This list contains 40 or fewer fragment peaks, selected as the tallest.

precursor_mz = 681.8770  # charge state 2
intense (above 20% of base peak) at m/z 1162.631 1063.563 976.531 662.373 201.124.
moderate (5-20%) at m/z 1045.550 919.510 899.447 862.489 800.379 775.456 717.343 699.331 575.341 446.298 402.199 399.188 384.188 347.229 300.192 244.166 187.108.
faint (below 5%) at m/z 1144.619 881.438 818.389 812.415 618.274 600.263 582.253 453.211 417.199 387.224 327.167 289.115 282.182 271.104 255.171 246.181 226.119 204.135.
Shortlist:
- SIVSGGSLSEVTVK	0.99
Mods: none | Matched intensity: 84% | Bond coverage: 11 of 13 | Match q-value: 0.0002
Fragment annotation: internal-VS (187.108) | b2+ (201.124) | y2+ (246.181) | b3-H2O+ (282.182) | internal-SGGS (289.115) | b3+ (300.192) | y3+ (347.229) | b4+ (387.224) | internal-SLSE (417.199) | y4+ (446.298) | y5+ (575.341) | y6+ (662.373) | y7+ (775.456) | y8+ (862.489) | b10-H2O+ (899.447) | y9+ (919.510) | y10+ (976.531) | y11-H2O+ (1045.550) | y11+ (1063.563) | y12-H2O+ (1144.619) | y12+ (1162.631)

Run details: Sample: Chlorobaculum tepidum TLS. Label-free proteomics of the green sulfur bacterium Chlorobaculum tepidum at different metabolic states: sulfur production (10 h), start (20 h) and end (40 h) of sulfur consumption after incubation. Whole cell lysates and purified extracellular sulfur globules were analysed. Conditions of this sample: material: extracellular sulfur globules; time: 40 hours post incubation. Digestion: trypsin. How were the ions fragmented? By HCD.